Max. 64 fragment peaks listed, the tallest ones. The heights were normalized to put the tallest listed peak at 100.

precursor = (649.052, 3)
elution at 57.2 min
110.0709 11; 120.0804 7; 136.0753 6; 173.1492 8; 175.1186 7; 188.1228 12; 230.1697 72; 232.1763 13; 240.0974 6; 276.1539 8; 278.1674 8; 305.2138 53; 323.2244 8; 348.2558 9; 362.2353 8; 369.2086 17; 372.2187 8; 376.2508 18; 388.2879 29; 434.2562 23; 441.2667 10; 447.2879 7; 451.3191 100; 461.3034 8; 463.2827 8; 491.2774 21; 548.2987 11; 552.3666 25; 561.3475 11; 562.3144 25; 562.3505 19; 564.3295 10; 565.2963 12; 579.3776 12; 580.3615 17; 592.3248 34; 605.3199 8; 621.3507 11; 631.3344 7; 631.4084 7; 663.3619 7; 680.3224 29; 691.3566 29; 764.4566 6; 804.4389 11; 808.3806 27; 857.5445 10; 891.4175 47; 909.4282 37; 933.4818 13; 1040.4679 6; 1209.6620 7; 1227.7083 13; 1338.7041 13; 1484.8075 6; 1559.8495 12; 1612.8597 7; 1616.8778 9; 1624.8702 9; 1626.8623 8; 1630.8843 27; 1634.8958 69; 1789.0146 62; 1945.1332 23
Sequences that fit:
1) [TMTpro]-AADEIEK[TMTpro]EK[TMTpro] - high, 99%
Modified residues: a TMTpro tag on the N-terminus, a TMTpro tag on K7 and a TMTpro tag on K9
Formula: C67[13C]21H148N14[15N]6O27
Theoretical neutral mass: 1944.1349 Da
Backbone bonds with an ion: 8 of 8
Protein's organism: Mus musculus
Neutral mass: 1944.134 Da
Order not fixed by the main ion series: none
Fragment ions:
305.2138: intact tag
348.2558: a1
376.2508: b1
447.2879: b2
451.3191: y1
562.3144: b3
562.3505: y2-H2O
580.3615: y2
663.3619: a4
691.3566: b4
804.4389: b5
933.4818: b6
1945.1332: precursor
Another precursor seems to contribute: [TMTpro]-EMDQTMAANAQK[TMTpro] (3+, m/z 649.34): b2 565.2963, y2 579.3776, b3 680.3224, y4 764.4566, b4 808.3806, b5 909.4282, b6 1040.4679

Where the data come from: Sample: Mus musculus. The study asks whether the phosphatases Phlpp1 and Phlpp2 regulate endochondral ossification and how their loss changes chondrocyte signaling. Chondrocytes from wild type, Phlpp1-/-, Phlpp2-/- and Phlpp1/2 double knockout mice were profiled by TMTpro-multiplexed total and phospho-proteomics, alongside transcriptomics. Conditions of this sample: material: chondrocytes; extract: total protein (unenriched); fraction: 10. Proteolysis: trypsin. Note that the instrument was Orbitrap Fusion Lumos.